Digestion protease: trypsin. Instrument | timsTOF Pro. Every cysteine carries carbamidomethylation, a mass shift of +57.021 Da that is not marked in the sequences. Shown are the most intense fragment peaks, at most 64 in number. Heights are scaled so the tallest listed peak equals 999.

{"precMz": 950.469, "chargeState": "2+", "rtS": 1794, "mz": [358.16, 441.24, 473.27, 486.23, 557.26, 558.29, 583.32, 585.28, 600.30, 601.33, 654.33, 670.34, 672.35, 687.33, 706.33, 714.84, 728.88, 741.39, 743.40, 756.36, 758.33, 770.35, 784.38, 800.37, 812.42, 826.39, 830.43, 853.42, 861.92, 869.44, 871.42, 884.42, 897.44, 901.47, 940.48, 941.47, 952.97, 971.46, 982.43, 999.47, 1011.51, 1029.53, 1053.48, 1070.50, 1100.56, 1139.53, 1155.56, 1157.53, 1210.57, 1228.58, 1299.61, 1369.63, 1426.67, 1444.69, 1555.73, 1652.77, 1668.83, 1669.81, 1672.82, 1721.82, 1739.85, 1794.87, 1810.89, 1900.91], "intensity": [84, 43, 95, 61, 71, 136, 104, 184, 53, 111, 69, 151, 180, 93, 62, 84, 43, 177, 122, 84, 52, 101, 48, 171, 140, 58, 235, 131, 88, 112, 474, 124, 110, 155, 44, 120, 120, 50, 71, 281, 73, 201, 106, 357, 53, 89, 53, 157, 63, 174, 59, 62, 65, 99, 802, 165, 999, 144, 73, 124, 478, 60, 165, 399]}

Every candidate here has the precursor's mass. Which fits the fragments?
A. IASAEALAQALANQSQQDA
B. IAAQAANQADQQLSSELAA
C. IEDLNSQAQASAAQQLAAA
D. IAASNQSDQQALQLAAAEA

C

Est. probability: 99%
Fragment ions: 358.16 (b3), 473.27 (y5), 585.28 (b5), 601.33 (y6), 743.40 (y8), 800.37 (b7), 812.42 (y9-18), 830.43 (y9), 871.42 (b8), 901.47 (y10), 941.47 (parent-18^2), 982.43 (b9-17), 999.47 (b9), 1011.51 (y11-18), 1029.53 (y11), 1053.48 (b10-17), 1070.50 (b10), 1100.56 (y12), 1139.53 (b11-18), 1157.53 (b11), 1210.57 (b12-18), 1228.58 (b12), 1299.61 (b13), 1555.73 (b15), 1668.83 (b16), 1721.82 (b17-18), 1739.85 (b17), 1810.89 (b18)